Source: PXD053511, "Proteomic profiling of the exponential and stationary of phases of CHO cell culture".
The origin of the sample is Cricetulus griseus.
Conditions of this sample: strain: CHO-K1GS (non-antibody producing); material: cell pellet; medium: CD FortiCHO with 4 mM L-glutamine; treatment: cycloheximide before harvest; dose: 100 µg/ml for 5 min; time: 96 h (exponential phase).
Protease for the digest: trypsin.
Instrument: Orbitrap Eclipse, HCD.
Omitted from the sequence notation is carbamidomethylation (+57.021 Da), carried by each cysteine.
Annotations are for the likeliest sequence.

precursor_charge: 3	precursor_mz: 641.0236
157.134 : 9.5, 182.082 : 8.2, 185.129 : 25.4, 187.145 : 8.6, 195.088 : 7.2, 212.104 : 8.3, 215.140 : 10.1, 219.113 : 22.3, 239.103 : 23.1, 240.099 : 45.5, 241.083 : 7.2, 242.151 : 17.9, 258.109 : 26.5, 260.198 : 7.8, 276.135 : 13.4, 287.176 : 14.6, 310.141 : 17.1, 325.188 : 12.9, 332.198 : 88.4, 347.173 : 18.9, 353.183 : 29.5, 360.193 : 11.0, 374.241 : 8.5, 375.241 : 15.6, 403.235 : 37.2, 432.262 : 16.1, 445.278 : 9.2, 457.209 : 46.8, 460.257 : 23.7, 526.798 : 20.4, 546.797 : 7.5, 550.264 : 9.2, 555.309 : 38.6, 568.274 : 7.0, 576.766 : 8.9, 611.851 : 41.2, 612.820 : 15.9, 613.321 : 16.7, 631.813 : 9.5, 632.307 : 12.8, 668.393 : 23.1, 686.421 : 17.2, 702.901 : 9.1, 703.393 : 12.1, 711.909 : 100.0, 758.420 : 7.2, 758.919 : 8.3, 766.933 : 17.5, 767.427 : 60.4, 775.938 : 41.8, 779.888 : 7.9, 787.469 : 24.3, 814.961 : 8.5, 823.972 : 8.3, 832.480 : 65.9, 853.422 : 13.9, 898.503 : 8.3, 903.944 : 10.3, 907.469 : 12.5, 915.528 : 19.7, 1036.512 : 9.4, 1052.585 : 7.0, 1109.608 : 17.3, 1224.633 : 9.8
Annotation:
260.20: y2
374.24: y3
445.28: y4
686.42: y7
787.47: y8
915.53: y9
1052.59: y10
526.80: y10^2
1109.61: y11
555.31: y11^2
611.85: y12^2
668.39: y13^2
711.91: y14^2
775.94: y15^2
832.48: y16^2
258.11: b2
898.50: y9-NH3
546.80: y11-NH3^2
702.90: y14-H2O^2
703.39: y14-NH3^2
766.93: y15-H2O^2
767.43: y15-NH3^2
823.97: y16-NH3^2
240.10: b2-H2O
241.08: b2-NH3
353.18: b3-H2O
568.27: b5-H2O
157.13: int. AL-CO
185.13: int. AL
195.09: int. GH
242.15: int. QL
ID: EQLQSLLGHQTGALANLK 99%
Mods: none | Formula: C83H141N25O27 | Mass error: +3.2 ppm | Share of listed intensity explained: 57% | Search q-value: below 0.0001 | Stretches of unproven order: E1-Q2, G12-L14, L17-K18